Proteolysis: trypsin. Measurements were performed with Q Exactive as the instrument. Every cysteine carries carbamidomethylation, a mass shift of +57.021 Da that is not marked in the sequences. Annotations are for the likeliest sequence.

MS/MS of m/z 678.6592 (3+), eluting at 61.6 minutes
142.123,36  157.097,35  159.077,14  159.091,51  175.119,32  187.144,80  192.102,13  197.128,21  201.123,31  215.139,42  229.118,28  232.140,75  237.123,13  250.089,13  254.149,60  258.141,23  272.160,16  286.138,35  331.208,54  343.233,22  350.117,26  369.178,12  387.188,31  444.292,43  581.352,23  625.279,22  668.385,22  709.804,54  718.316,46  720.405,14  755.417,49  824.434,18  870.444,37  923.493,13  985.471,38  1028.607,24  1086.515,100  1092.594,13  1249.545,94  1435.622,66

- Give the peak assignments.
  y1 at 175.119 | y2 at 232.140 | y3 at 331.208 | y4 at 444.292 | y5 at 581.352 | y6 at 668.385 | y7 at 755.417 | y8 at 870.444 | y9 at 985.471 | y10 at 1086.515 | y11 at 1249.545 | y11(2+) at 625.279 | y12 at 1435.622 | y12(2+) at 718.316 | b2 at 215.139 | b3 at 272.160 | y12-17(2+) at 709.804 | b2-18 at 197.128 | b3-18 at 254.149 | a2 at 187.144 | internal GV at 157.097 | internal TG at 159.077 | internal VE-28 at 201.123 | internal VE at 229.118 | internal GVE at 286.138 | internal WM(diox) at 350.117 | internal TGVE at 387.188 | W immonium at 159.091

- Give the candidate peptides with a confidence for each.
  {"ITGVEVWM(diox)TDDSSHLVGR": "high, 85%", "something unlisted": "very low, 15%"}

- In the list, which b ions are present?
  b2 and b3.

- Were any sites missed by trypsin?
  No missed cleavages.

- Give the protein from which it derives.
  Jacalin-type lectin domain-containing protein (DPMN_032081, A0A9D4M163), residues 81 to 98.